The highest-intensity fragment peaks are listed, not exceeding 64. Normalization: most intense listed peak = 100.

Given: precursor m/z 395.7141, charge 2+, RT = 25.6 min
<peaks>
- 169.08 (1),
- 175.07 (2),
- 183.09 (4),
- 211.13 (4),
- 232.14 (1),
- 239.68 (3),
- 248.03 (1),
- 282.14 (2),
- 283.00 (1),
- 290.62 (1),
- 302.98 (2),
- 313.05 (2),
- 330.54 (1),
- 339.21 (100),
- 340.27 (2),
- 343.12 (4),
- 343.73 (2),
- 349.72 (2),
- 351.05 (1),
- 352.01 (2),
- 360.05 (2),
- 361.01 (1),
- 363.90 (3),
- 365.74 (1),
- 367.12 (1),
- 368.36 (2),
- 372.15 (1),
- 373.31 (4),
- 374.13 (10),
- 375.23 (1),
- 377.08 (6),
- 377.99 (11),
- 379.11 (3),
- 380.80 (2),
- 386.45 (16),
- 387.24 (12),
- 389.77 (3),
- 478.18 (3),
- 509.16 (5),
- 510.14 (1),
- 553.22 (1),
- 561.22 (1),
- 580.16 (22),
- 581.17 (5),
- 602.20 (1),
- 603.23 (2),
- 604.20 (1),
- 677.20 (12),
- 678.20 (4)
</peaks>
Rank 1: LPANYGR (95%)
Calculated monoisotopic mass: 789.4133 Da
Precursor mass error: +0.4 ppm
Matched intensity: 66%
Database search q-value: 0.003
Protein: Thioesterase 1/protease 1/lysophospholipase L1 (tesA, P0ADA1)
Position in protein: 135-141
Neutral mass: 789.414 Da
Residues whose order the peaks leave open: N4-R7
Matched peaks:
a2	183.09
b2	211.13
b3	282.14
y6 2+	339.21
y3-H2O	377.08
prec-H2O 2+	386.45
y4	509.16
y4 13C	510.14
y5	580.16
y5 13C	581.17
y6	677.20
y6 13C	678.20

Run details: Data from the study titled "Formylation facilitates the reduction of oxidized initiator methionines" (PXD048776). Sampled organism(s): Escherichia coli. Sample conditions: method: C18 nanoLC, Orbitrap Fusion Lumos, positive mode, DDA CID. Digestion protease: trypsin. Fragmented by CID. Fragment tolerance: 0.5 m/z.